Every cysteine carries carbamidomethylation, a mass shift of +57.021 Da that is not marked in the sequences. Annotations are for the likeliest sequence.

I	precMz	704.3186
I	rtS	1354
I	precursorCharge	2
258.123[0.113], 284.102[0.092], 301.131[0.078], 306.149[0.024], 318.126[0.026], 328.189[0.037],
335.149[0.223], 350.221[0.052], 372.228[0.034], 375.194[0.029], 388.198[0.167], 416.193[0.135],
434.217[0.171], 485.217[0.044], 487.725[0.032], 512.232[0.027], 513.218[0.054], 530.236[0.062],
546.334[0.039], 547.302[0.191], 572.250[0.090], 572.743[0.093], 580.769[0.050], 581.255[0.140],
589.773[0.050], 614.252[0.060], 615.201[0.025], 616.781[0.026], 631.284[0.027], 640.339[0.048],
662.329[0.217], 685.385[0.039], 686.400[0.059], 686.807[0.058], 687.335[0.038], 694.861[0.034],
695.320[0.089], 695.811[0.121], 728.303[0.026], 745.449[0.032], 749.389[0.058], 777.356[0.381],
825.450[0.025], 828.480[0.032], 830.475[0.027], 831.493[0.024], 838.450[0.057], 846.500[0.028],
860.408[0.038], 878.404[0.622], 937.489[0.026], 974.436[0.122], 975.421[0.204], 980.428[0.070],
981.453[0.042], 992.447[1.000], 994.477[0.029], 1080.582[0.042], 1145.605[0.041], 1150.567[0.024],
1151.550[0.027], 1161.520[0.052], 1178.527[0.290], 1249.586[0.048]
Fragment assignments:
m/z 258.123: AW internal
m/z 301.131: WN internal
m/z 318.126: y2-NH3
m/z 328.189: DLV internal
m/z 335.149: y2
m/z 388.198: a4
m/z 416.193: b4
m/z 434.217: y3
m/z 487.725: y8-H2O^2+
m/z 530.236: b5
m/z 547.302: y4
m/z 581.255: y9-NH3^2+
m/z 614.252: b6-NH3
m/z 631.284: b6
m/z 662.329: y5
m/z 695.320: parent-H2O^2+
m/z 695.811: parent-NH3^2+
m/z 728.303: b7-H2O
m/z 777.356: y6
m/z 878.404: y7
m/z 975.421: y8-NH3
m/z 992.447: y8
m/z 1178.527: y9
Peptide: TGAWNTDDLVCR
Probability: 99%
Mods: only the fixed ones
Formula: C58H90N18O21S
Intensity explained: 70%
Cleavages seen: 8 of 11
Protein match: Non-ribosomal peptide synthase MxaA (MXAN_4525, Q1D3T0)
Position in protein: 1346-1357
Organism: Myxococcus xanthus
Measured neutral mass: 1406.623 Da
Order taken from the database: T1-A3, C11-R12

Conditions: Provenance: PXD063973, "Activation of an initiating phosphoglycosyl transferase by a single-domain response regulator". The material is from Myxococcus xanthus DK 1622. Sample conditions: strain: DK1622 background; material: cells. Digestion of the proteins employed trypsin. The instrument was Orbitrap Exploris 480, and the fragmentation method was HCD.